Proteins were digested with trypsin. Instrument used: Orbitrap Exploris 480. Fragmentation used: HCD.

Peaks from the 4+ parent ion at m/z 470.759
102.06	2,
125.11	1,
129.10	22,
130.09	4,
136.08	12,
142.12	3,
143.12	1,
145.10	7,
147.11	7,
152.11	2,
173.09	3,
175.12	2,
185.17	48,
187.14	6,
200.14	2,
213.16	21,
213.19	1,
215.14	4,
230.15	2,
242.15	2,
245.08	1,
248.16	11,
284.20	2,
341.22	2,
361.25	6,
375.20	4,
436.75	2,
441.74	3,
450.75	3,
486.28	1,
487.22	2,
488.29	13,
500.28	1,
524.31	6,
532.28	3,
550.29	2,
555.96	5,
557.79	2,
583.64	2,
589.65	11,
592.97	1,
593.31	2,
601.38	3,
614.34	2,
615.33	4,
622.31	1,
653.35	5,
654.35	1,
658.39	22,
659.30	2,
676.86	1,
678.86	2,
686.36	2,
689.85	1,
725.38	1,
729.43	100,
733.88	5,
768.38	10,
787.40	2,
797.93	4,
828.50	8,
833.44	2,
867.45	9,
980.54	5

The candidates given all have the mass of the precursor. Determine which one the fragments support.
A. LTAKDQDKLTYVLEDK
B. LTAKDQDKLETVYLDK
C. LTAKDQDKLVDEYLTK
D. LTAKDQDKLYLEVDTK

C = LTAKDQDKLVDEYLTK. Count of matched b and y ions: 11 for A, 11 for B, 18 for C and 12 for D.

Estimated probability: 99%
Ion assignments: E immonium (102.06) | y1-H2O (129.10) | y1-NH3 (130.09) | Y immonium (136.08) | y1 (147.11) | a2 (187.14) | b2 (215.14) | y2-H2O (230.15) | y2 (248.16) | y3 (361.25) | b8-H2O^2 (441.74) | b8^2 (450.75) | KDQD internal (487.22) | y4 (524.31) | y13^3 (532.28) | y14^3 (555.96) | y15^3 (589.65) | b11^2 (614.34) | y5 (653.35) | b12^2 (678.86) | y12^2 (733.88) | y6 (768.38) | y13^2 (797.93) | y14^2 (833.44) | y7 (867.45) | y8 (980.54)
Another precursor seems to contribute: LVAGILAER/2 at m/z 471.30, with y1 (175.12) | b2 (213.16) | b3 (284.20) | b4 (341.22) | y3 (375.20) | y4 (488.29) | y6 (658.39) | y7 (729.43) | y8 (828.50)